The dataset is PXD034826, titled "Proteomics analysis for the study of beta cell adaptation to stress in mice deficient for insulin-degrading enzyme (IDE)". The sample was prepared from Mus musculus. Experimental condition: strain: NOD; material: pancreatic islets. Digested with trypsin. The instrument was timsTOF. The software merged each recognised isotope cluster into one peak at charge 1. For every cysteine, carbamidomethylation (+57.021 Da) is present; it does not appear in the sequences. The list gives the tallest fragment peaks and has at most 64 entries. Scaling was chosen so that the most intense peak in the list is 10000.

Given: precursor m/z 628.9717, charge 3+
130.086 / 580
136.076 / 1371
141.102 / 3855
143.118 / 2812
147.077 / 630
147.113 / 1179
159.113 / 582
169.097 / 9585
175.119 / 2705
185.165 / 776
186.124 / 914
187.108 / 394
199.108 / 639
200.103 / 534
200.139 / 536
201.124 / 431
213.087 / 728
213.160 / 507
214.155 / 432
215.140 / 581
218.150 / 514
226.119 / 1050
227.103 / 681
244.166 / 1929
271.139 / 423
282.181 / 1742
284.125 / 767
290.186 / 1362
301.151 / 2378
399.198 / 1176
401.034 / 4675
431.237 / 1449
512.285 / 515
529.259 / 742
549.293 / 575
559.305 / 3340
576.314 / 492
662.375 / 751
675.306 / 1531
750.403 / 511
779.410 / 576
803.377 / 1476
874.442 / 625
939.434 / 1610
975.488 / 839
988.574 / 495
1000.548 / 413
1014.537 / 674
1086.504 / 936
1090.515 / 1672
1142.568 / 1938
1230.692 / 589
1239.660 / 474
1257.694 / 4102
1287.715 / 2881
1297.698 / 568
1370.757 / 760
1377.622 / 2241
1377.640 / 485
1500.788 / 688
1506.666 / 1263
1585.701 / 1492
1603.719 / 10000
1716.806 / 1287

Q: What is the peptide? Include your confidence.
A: PALPEGTEDTAKEDAANR
Conf.: 0.99

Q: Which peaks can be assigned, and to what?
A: 141.10 [a2]; 169.10 [b2]; 175.12 [y1]; 199.11 [internal-PE-CO]; 200.14 [internal-AK]; 227.10 [internal-PE]; 282.18 [b3]; 284.13 [internal-PEG]; 431.24 [y4]; 675.31 [y6]; 874.44 [y8]; 975.49 [y9]; 1090.52 [y10]; 1377.62 [y13]; 1506.67 [y14]; 1585.70 [y15-H2O]; 1603.72 [y15]; 1716.81 [y16]

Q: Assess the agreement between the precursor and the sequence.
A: The error is +3.8 ppm, given a calculated m/z of 628.9693.

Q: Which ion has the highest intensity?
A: The signal at m/z 1603.719 is annotated y15: the last 15 residues (PEGTEDTAKEDAANR), charge 1+.

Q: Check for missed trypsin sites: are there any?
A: missed=1; after K12.

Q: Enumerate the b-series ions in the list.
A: b2 and b3.